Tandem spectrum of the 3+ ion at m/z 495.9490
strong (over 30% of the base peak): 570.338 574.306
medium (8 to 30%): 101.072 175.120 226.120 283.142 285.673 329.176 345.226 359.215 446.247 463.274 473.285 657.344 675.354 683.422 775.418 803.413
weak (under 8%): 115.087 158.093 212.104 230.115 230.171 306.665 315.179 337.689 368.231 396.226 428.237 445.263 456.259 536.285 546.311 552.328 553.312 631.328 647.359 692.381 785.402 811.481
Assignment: (tmt)-ESQTQLPQGIR
How sure: 99%
Other contenders: none close
Modifications: a TMT 6/10/11-plex tag on the N-terminus
Monoisotopic mass: 1484.8150 Da
Precursor mass error: +6.8 ppm
Share of listed intensity explained: 82%
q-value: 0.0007
From protein: Histidine biosynthesis bifunctional protein HisIE (hisI, B8FP25)
Protein positions: 8-18
Residues the ladder does not order: G9-I10
Matched peaks:
m/z 101.07: imm(Q)
m/z 158.09: y1-NH3
m/z 175.12: y1
m/z 212.10: int. QT-H2O
m/z 226.12: int. PQ
m/z 230.12: int. QT
m/z 230.17: cleaved tag
m/z 283.14: int. PQG
m/z 285.67: y5²⁺
m/z 345.23: y3
m/z 359.22: b1
m/z 396.23: int. LPQG
m/z 428.24: b2-H2O
m/z 446.25: b2
m/z 456.26: y4-NH3
m/z 473.29: y4
m/z 546.31: a3
m/z 553.31: y5-NH3
m/z 570.34: y5
m/z 574.31: b3
m/z 647.36: a4
m/z 657.34: b4-H2O
m/z 675.35: b4
m/z 683.42: y6
m/z 775.42: a5
m/z 785.40: b5-H2O
m/z 803.41: b5
m/z 811.48: y7

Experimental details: Species of origin: Desulfitobacterium hafniense DCB-2. Sample conditions: strain: DCB-2; material: cells; extract: OFF-Gel peptide fraction; fraction: 08. The proteins underwent trypsin digestion. Fragmentation was carried out by HCD, with Orbitrap Fusion Lumos as the instrument.